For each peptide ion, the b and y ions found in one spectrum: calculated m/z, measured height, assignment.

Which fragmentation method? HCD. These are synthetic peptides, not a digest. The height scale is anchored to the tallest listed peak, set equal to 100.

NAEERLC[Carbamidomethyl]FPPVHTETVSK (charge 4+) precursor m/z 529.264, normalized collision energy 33
-----
147.113, 66 = y1
186.087, 19 = b2
234.145, 33 = y2
365.533, 7 = y10³⁺
401.209, 22 = y7²⁺
499.269, 18 = y9²⁺
547.796, 100 = y10²⁺
563.304, 5 = y5
600.642, 40 = y15³⁺
621.330, 15 = y11²⁺
643.656, 6 = y16³⁺
664.351, 32 = y6
667.335, 21 = y17³⁺
713.358, 6 = b6
801.410, 31 = y7
900.459, 14 = y15²⁺
900.479, 14 = y8
997.531, 22 = y9
1094.584, 5 = y10
-----

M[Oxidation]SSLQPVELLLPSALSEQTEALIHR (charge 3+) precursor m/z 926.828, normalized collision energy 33
-----
175.119, 13 = y1
235.075, 82 = b2
312.178, 23 = y2
322.107, 27 = b3
420.240, 1 = y7²⁺
425.262, 16 = y3
435.191, 19 = b4
484.270, 1 = y8²⁺
538.346, 9 = y4
548.791, 2 = y9²⁺
563.249, 29 = b5
592.307, 3 = y10²⁺
609.383, 15 = y5
648.849, 3 = y11²⁺
660.302, 2 = b6
684.367, 2 = y12²⁺
727.884, 2 = y13²⁺
738.426, 10 = y6
759.371, 4 = b7
776.410, 40 = y14²⁺
832.952, 11 = y15²⁺
839.473, 15 = y7
888.413, 11 = b8
946.036, 1 = y17²⁺
967.532, 13 = y8
1001.497, 9 = b9
1010.557, 1 = y18²⁺
1096.575, 12 = y9
1108.618, 8 = y20²⁺
1114.581, 7 = b10
1172.647, 1 = y21²⁺
1183.607, 28 = y10
1227.665, 4 = b11
1296.691, 13 = y11
1367.728, 5 = y12
1454.760, 7 = y13
1551.812, 100 = y14
1664.897, 13 = y15
1777.981, 4 = y16
1891.065, 1 = y17
-----

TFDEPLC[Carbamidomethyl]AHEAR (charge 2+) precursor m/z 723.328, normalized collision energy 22
-----
175.119, 6 = y1
246.156, 14 = y2
249.123, 21 = b2
364.150, 26 = b3
375.199, 8 = y3
477.235, 45 = y8²⁺
493.193, 27 = b4
512.258, 13 = y4
541.756, 26 = y9²⁺
583.295, 11 = y5
599.269, 52 = y10²⁺
672.804, 14 = y11²⁺
703.330, 5 = b6
743.325, 14 = y6
856.409, 6 = y7
934.398, 2 = b8
953.462, 100 = y8
1071.456, 6 = b9
1082.505, 12 = y9
1197.532, 38 = y10
1200.499, 12 = b10
1271.536, 5 = b11
-----

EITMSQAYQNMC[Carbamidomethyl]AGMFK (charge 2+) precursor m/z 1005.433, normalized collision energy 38
-----
147.113, 40 = y1
243.134, 93 = b2
294.181, 100 = y2
344.182, 81 = b3
425.222, 27 = y3
482.243, 99 = y4
713.311, 95 = y6
761.350, 6 = b7
844.351, 44 = y7
958.394, 72 = y8
1086.453, 22 = y9
1249.516, 40 = y10
1320.553, 26 = y11
1535.644, 8 = y13
-----

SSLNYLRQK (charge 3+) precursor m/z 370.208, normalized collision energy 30
-----
147.113, 16 = y1
175.071, 29 = b2
354.214, 22 = y5²⁺
411.235, 56 = y6²⁺
431.272, 33 = y3
467.777, 34 = y7²⁺
511.293, 20 = y8²⁺
544.357, 70 = y4
707.420, 87 = y5
821.463, 100 = y6
-----

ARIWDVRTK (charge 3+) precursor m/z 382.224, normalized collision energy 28
-----
147.113, 18 = y1
228.146, 15 = b2
248.160, 5 = y2
252.169, 100 = y4²⁺
341.230, 11 = b3
371.206, 2 = b6²⁺
404.262, 15 = y3
449.256, 6 = b7²⁺
499.780, 3 = b8²⁺
503.330, 13 = y4
527.309, 5 = b4
618.357, 18 = y5
642.336, 82 = b5
-----

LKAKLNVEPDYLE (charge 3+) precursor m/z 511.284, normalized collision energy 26
-----
148.060, 100 = y1
242.186, 5 = b2
261.145, 18 = y2
313.223, 1 = b3
384.261, 1 = b7²⁺
424.208, 1 = y3
441.318, 1 = b4
448.782, 9 = b8²⁺
497.308, 2 = b9²⁺
554.402, 1 = b5
554.822, 58 = b10²⁺
636.353, 70 = b11²⁺
668.445, 2 = b6
692.895, 15 = b12²⁺
767.514, 8 = b7
896.556, 14 = b8
993.609, 1 = b9
1108.636, 9 = b10
1271.699, 6 = b11
-----

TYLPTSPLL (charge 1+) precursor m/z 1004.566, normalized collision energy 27
-----
245.186, 1 = y2
265.118, 7 = b2
342.239, 26 = y3
378.202, 6 = b3
429.271, 13 = y4
475.255, 2 = b4
530.318, 1 = y5
576.303, 2 = b5
627.371, 100 = y6
663.335, 22 = b6
740.455, 25 = y7
760.388, 2 = b7
873.472, 4 = b8
903.519, 1 = y8
-----

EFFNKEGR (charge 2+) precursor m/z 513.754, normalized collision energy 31
-----
175.119, 9 = y1
232.140, 58 = y2
245.143, 3 = y4²⁺
277.118, 37 = b2
302.164, 21 = y5²⁺
361.183, 56 = y3
375.698, 64 = y6²⁺
424.187, 3 = b3
449.233, 48 = y7²⁺
489.278, 60 = y4
538.230, 1 = b4
603.321, 93 = y5
666.325, 1 = b5
750.389, 100 = y6
795.367, 3 = b6
852.389, 1 = b7
897.458, 4 = y7
-----